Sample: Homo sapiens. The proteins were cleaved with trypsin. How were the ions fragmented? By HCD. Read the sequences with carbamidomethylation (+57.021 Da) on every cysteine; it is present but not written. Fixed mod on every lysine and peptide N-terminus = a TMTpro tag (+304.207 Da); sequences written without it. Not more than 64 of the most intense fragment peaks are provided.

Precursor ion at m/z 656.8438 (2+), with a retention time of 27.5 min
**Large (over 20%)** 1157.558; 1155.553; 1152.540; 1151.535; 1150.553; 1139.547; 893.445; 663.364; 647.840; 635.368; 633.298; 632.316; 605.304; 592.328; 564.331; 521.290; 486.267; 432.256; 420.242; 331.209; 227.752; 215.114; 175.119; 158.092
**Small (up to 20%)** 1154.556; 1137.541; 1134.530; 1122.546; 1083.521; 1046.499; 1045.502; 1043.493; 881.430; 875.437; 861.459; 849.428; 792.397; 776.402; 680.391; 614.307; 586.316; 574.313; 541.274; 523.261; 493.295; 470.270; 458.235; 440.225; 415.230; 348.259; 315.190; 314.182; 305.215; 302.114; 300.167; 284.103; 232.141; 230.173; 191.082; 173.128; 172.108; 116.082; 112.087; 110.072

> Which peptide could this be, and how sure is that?
DTAAW(+31.99)TVGR
How sure: fairly high

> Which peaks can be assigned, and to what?
175.119: y1 | 232.141: y2 | 331.209: y3 | 432.256: y4 | 792.397: y7 | 893.445: y8 | 420.242: b1 | 521.290: b2 | 592.328: b3 | 663.364: b4 | 881.430: b5 | 158.092: y1-NH3 | 215.114: y2-NH3 | 314.182: y3-NH3 | 415.230: y4-NH3 | 632.316: y5-H2O | 633.298: y5-NH3 | 875.437: y8-H2O | 574.313: b3-H2O | 493.295: a2 | 564.331: a3 | 635.368: a4 | 647.840: prec-H2O(2+) | 112.087: R-NH3 immonium | 305.215: intact tag

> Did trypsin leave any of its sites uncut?
Zero missed sites.

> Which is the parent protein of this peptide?
Importin subunit beta-1 (KPNB1, Q14974), residues 426 to 434.